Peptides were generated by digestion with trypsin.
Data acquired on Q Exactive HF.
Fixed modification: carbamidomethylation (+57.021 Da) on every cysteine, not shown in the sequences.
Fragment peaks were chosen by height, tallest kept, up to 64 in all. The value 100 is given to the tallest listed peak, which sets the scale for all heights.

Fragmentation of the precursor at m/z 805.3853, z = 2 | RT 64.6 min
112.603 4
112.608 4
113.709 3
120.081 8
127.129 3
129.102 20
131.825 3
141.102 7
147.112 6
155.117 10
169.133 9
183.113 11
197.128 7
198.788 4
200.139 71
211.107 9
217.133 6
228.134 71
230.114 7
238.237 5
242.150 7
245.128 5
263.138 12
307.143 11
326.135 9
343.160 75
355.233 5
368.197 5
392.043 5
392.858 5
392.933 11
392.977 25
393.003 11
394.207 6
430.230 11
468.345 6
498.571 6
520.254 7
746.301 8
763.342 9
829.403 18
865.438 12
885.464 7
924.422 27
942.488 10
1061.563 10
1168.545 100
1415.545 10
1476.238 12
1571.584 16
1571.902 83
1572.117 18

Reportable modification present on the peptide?
None.

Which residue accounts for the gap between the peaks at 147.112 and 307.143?
Gap 160.031: cysteine (C) with carbamidomethylation, residue mass 160.031.

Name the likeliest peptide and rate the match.
NIDVPFFQNEVCK
Chance of being right: 0.98

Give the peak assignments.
{"1168.545": "y9", "343.160": "b3", "228.134": "b2", "200.139": "a2", "924.422": "y7", "129.102": "y1-H2O", "307.143": "y2", "763.342": "PFFQNE internal", "326.135": "b3-NH3", "169.133": "VP-CO internal", "211.107": "b2-NH3", "120.081": "immonium F", "520.254": "PFFQ internal", "197.128": "VP internal", "217.133": "PF-CO internal", "147.112": "y1", "245.128": "PF internal"}

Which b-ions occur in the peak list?
b2 and b3.

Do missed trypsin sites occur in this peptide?
Count: 0.

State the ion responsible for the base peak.
Ion y9 is the peak at m/z 1168.545: the last 9 residues (PFFQNEVCK), charge 1+.

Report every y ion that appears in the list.
y1, y2, y7 and y9.